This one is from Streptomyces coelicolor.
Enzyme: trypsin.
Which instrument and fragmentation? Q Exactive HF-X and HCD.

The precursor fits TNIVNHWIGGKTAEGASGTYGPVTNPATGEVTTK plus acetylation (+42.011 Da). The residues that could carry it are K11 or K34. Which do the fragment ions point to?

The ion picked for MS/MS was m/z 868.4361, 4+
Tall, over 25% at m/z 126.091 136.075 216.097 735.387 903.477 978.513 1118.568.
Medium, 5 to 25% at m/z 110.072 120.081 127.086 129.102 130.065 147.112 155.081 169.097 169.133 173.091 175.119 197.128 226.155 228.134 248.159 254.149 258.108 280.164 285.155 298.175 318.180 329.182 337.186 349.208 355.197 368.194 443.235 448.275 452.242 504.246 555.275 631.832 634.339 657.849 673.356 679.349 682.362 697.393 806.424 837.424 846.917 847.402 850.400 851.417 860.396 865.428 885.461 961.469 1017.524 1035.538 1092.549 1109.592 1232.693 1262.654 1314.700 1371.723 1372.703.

A modification at K11 accounts for y7 at 735.387, y9 at 903.477 and y11 at 1118.568, whereas one at K34 does not. Site assignment: K11 (TNIVNHWIGGK[+42.0106]TAEGASGTYGPVTNPATGEVTTK).

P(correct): 0.99
Interpreted peaks:
903.477: y9
126.091: imm K(ac)-NH3
216.097: b2
136.075: imm Y
978.513: b8
735.387: y7
1118.568: y11
1017.524: y10
452.242: y9++
169.133: int. PV-CO
634.339: y6
806.424: y8
110.072: imm H
329.182: b3
865.428: b7
349.208: y3
1262.654: b11
448.275: y4
155.081: int. GP
657.849: y13++
285.155: int. GGK[+42.0106]
129.102: y1-H2O
1314.700: y13
127.086: int. GP-CO
254.149: int. GPV
368.194: y7++
443.235: y9-H2O++
147.112: y1
197.128: int. PV
673.356: b12-H2O++
679.349: b6
169.097: int. PA
173.091: int. TA
885.461: y9-H2O
248.159: y2
1035.538: b9
280.164: int. PVT-H2O
682.362: b12++
846.917: y17++
555.275: int. PATGEV
1371.723: y14
228.134: int. NI
837.424: b16-H2O++
1092.549: b10
631.832: b11++
355.197: int. GPVT
298.175: int. PVT
258.108: int. AEG